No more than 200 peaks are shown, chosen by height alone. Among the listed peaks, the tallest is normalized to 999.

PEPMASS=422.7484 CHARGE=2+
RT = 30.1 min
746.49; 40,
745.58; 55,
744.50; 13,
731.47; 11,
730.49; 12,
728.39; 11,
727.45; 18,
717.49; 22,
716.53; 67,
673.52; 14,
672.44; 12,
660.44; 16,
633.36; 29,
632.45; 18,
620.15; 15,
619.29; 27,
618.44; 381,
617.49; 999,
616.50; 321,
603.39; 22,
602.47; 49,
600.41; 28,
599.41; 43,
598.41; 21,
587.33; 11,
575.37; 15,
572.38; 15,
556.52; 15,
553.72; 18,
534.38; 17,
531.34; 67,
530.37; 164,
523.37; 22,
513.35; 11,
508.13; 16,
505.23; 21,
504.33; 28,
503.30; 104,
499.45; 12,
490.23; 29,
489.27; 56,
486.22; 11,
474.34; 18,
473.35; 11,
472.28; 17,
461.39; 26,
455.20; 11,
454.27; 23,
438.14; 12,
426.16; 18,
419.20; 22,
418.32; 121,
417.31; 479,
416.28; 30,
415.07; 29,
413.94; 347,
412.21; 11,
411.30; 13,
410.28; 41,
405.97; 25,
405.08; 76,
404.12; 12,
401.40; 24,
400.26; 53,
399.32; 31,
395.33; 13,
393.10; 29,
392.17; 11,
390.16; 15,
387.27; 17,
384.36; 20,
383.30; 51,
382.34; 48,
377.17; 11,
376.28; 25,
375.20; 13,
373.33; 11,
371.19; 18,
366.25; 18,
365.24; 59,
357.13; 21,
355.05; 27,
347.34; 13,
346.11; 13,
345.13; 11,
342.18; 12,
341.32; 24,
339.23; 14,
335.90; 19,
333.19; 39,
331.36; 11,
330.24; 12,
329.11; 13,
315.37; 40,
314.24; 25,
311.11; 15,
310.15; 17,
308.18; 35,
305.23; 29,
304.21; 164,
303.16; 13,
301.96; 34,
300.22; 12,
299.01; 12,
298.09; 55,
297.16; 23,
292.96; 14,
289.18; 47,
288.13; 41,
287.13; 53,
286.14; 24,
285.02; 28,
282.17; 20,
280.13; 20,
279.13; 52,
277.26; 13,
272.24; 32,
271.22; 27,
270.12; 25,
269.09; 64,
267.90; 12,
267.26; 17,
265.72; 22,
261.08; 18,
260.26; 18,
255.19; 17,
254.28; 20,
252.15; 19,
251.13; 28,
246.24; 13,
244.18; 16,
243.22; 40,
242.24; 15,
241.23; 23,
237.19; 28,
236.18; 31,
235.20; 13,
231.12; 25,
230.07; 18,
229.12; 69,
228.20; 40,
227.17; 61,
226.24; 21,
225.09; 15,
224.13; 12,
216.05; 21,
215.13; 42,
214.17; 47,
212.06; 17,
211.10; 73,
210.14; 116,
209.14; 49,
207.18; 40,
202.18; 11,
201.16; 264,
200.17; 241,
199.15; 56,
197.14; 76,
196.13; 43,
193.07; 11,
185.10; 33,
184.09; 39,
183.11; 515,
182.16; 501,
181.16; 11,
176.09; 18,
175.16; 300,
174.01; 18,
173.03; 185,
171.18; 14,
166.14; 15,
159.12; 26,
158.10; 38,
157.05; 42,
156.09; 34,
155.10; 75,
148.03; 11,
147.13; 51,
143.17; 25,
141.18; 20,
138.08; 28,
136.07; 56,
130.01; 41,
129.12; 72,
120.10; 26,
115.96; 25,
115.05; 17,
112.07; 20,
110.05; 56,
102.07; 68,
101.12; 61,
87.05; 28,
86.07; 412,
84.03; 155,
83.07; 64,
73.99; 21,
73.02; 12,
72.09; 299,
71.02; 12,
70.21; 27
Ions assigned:
72.09 Imm-V
86.07 Imm-L/I
101.12 a1
175.16 y1
200.17 a2
210.14 b2-H2O
297.16 b3-H2O
304.21 y2
410.28 b4-H2O
413.94 prec-H2O++
417.31 y3
418.32 y3 isotope
523.37 b5-H2O
530.37 y4
531.34 y4 isotope
599.41 y5-H2O
617.49 y5
618.44 y5 isotope
Peptide: QVSLLER (0.98)
Elemental formula: C36H65N11O12
Calculated mass: 843.4814 Da
Explained intensity: 39%
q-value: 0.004
Order not shown by the fragments: Q1-V2

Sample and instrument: The sample is from Toxoplasma gondii. The digestion used trypsin. The peptides were measured on Orbitrap Eclipse. Fragments were measured at unit resolution, so match them within 0.5 m/z.